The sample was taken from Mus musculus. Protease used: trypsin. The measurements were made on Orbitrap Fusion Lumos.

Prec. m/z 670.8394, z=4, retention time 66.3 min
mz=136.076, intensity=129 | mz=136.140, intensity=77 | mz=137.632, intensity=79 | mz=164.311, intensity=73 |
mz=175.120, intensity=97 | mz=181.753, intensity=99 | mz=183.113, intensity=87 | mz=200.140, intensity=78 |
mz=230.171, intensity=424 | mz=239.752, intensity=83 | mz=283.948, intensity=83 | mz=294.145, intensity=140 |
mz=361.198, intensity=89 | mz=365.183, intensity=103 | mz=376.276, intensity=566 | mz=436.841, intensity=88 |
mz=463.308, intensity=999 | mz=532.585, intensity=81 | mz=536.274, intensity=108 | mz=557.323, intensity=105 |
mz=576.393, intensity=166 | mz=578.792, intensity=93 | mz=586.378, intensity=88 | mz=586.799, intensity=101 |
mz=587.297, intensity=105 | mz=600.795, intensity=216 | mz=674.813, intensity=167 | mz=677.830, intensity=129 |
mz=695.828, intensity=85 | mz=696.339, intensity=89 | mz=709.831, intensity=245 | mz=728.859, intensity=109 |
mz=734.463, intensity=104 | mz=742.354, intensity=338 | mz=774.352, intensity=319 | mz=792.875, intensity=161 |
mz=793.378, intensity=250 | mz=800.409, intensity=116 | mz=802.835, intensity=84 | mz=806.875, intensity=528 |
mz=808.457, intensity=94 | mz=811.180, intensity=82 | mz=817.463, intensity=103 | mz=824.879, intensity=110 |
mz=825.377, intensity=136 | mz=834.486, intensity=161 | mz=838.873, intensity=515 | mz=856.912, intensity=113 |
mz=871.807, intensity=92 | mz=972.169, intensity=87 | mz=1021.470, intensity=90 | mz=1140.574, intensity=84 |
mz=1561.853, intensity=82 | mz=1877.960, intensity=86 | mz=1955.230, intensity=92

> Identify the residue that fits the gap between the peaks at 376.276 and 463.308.
The peaks are 87.032 apart, matching serine (S) with residue mass 87.032.

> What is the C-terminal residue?
K, that is, lysine.

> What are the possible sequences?
[+229.1629]-QAQQDRDEM[+15.9949]AEEVASGNLSK[+229.1629], 99%

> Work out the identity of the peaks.
tag ion = 230.171 | y1 = 376.276 | y2 = 463.308 | b7^2+ = 536.274 | b3 = 557.323 | y3 = 576.393 | b8^2+ = 600.795 | b10^2+ = 709.831 | b11^2+ = 774.352 | b5 = 800.409 | y6-17 = 817.463 | y6 = 834.486 | b12^2+ = 838.873